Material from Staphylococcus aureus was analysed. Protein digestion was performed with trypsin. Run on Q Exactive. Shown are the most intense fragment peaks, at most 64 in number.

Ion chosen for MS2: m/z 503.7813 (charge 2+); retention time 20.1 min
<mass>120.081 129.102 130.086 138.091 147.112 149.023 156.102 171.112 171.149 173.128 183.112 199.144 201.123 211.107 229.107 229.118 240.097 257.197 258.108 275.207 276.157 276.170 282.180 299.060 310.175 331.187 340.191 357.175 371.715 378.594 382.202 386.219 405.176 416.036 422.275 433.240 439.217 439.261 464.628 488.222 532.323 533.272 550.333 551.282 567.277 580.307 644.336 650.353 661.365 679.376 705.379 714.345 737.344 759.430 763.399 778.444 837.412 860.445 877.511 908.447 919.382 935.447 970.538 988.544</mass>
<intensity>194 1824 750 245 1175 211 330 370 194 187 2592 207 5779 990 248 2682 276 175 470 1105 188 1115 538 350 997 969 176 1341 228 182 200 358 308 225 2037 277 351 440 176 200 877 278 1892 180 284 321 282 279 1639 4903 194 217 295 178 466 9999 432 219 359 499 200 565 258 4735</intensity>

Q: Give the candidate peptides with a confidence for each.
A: EVVEQFKK - 0.99

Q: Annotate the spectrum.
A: imm F 120.081; y1-H2O 129.102; y1-NH3 130.086; y1 147.112; int VV-CO 171.149; int VV 199.144; a2 201.123; b2-H2O 211.107; b2 229.118; int EQ-H2O 240.097; y2-H2O 257.197; int EQ 258.108; y2 275.207; int FK 276.170; b3-H2O 310.175; y5-H2O(2+) 331.187; y5(2+) 340.191; int VEQ 357.175; int EQF 405.176; y3 422.275; b4-H2O 439.217; y7(2+) 439.261; y4-H2O 532.323; int EQFK 533.272; y4 550.333; b5-H2O 567.277; y5-H2O 661.365; y5 679.376; b6-H2O 714.345; y6 778.444; b7 860.445; y7 877.511

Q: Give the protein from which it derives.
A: Putative long chain fatty acid-CoA ligase VraA (bclA, A0A0D6GTD2), residues 309 to 316; the same sequence is also encoded elsewhere (other genes: 14).

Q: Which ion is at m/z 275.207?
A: m/z 275.207 is assigned as y2, that is, the last 2 residues (KK), charge 1+.

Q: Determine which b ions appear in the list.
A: b2 and b7.